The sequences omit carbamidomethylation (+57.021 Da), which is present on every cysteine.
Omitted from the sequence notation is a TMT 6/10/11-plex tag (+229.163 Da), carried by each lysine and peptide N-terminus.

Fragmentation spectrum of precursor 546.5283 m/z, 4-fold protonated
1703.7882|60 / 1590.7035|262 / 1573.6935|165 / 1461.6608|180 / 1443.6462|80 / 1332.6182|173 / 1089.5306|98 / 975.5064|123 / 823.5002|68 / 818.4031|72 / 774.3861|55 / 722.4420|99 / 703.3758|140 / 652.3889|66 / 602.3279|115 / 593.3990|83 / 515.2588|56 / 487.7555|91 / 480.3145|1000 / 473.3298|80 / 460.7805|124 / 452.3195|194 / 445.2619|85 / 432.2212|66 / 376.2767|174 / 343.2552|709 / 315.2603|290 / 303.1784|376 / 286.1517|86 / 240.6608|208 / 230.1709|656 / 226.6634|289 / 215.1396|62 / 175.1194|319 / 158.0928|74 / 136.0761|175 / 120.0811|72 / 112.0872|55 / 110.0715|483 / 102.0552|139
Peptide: IHIEENEDRDTGLEQR
Chance of being right: 99%
Lower-ranked matches: nothing close
Mods: only the fixed ones
Theoretical neutral mass: 2182.0817 Da
Precursor mass error: +1.1 ppm
Explained intensity: 79%
Backbone bonds with an ion: 13 of 15
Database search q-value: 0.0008
Protein match: Tetratricopeptide repeat protein 17 (TTC17, Q96AE7)
Protein positions: 91-106
Species: Homo sapiens
Neutral mass: 2182.084 Da
Residues the ladder does not order: N6-E7, G12-L13
Peak assignments: 102.0552 = Imm-E | 110.0715 = Imm-H | 112.0872 = Imm-R-NH3 | 158.0928 = y1-NH3 | 175.1194 = y1 | 230.1709 = whole tag | 240.6608 = b2^2+ | 286.1517 = y2-NH3 | 303.1784 = y2 | 315.2603 = a1 | 343.2552 = b1 | 432.2212 = y3 | 452.3195 = a2 | 480.3145 = b2 | 487.7555 = y8^2+ | 593.3990 = b3 | 602.3279 = y5 | 703.3758 = y6 | 722.4420 = b4 | 818.4031 = y7 | 1089.5306 = y9 | 1332.6182 = y11 | 1443.6462 = y12-H2O | 1461.6608 = y12 | 1590.7035 = y13 | 1703.7882 = y14

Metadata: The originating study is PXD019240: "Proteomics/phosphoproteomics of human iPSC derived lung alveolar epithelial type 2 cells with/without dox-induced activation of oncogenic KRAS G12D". The material is from Homo sapiens. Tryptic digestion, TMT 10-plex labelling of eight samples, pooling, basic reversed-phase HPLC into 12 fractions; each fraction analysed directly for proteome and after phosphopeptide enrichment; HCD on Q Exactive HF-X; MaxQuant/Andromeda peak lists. The sample: strain: iPSC line with NKX2-1 GFP and SFTPC tdTomato reporters; material: iPSC-derived alveolar epithelial type 2 cells; genotype: doxycycline-inducible KRAS G12D in AAVS1; extract: whole proteome; tmt mix: doxycycline vs vehicle. The proteins underwent trypsin digestion. Instrument used: Q Exactive HF-X. Fragments with a clear isotope pattern were recalculated as singly charged ions.